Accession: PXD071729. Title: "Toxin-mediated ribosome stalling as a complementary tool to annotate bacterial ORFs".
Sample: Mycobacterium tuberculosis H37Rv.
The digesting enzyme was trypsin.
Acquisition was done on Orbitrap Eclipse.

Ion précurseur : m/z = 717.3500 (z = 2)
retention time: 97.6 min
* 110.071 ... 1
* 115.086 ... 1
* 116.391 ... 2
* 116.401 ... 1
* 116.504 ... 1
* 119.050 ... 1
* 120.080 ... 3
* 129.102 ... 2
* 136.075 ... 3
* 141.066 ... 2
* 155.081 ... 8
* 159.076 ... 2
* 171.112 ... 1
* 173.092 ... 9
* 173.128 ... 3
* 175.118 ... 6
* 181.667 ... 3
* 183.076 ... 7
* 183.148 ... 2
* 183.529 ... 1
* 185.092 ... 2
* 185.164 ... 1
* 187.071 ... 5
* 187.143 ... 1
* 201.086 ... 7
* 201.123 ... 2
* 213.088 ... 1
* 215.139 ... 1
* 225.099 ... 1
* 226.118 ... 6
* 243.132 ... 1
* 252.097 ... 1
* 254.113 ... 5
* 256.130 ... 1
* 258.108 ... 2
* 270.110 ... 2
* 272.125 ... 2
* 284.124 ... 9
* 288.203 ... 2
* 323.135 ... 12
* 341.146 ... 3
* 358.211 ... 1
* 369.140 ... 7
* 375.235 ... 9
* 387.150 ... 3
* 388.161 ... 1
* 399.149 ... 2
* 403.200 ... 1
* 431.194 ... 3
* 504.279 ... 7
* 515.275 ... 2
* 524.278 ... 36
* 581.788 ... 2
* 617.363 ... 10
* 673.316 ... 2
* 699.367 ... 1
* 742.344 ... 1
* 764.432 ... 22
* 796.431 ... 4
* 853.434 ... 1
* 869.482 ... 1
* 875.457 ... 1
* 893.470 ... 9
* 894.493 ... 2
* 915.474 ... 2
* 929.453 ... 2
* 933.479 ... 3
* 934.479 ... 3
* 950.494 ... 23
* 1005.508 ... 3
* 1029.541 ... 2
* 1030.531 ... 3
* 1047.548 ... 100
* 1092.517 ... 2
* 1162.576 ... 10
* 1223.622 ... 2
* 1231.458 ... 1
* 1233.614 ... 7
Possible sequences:
* EAADPGEFLESLR, confident
Precursor mass error: +1.4 ppm | Backbone bonds with an ion: 11 of 12 | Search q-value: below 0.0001 | Protein match: Bifunctional (p)ppGpp synthase/hydrolase RelA (relA, P9WHG9) | Taxon: Mycobacterium tuberculosis | Observed mass: 1432.685 Da
Marked peaks:
mz,ion
120.08,immonium F
155.08,int PG
159.08,int AD-28
173.09,a2
173.13,int SL-28
175.12,y1
183.08,b2-18
185.09,int DP-28
187.07,int AD
201.09,b2
201.12,int SL
213.09,int DP
215.14,int LE-28
243.13,int LE
254.11,b3-18
258.11,int AAD
270.11,int DPG
272.13,b3
284.12,int ADP
288.20,y2
341.15,int ADPG
358.21,y3-17
369.14,b4-18
375.24,y3
387.15,b4
399.15,int DPGE
431.19,int PGEF
504.28,y4
515.28,y9-18^2+
524.28,y9^2+
581.79,y10^2+
617.36,y5
673.32,int PGEFLE
764.43,y6
875.46,y7-18
893.47,y7
950.49,y8
1029.54,y9-18
1030.53,y9-17
1047.55,y9
1162.58,y10
1233.61,y11